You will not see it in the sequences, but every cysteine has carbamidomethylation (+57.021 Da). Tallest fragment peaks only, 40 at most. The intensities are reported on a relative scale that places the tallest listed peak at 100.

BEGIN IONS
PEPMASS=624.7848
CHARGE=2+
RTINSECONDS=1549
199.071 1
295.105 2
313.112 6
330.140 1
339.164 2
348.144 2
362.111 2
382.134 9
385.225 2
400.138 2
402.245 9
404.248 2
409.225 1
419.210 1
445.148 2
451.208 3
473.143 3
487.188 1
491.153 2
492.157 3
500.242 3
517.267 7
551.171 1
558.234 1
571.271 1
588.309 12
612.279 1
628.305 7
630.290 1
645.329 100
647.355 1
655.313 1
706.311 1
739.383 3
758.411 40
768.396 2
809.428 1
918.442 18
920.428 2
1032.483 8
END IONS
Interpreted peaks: 199.071 is b2-H2O, 313.112 is b3-H2O, 362.111 is internal SNC, 402.245 is y3, 451.208 is y8-NH3 2+, 473.143 is b4-H2O, 491.153 is b4, 500.242 is y4-NH3, 517.267 is y4, 588.309 is y5, 628.305 is y6-NH3, 645.329 is y6, 758.411 is y7, 918.442 is y8, 1032.483 is y9
Interpretation: ESNCLGADLNR (very high)
Mods: only the fixed ones; Chemical formula: C48H81N17O20S; Calculated monoisotopic mass: 1247.5564 Da; Explained intensity: 81%; Backbone bonds with an ion: 7 of 10; Neutral mass: 1247.555 Da; Stretches of unproven order: E1-S2, L9-R11

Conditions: The protein sample was treated with trypsin for digestion. The mass spectrometer was timsTOF Pro.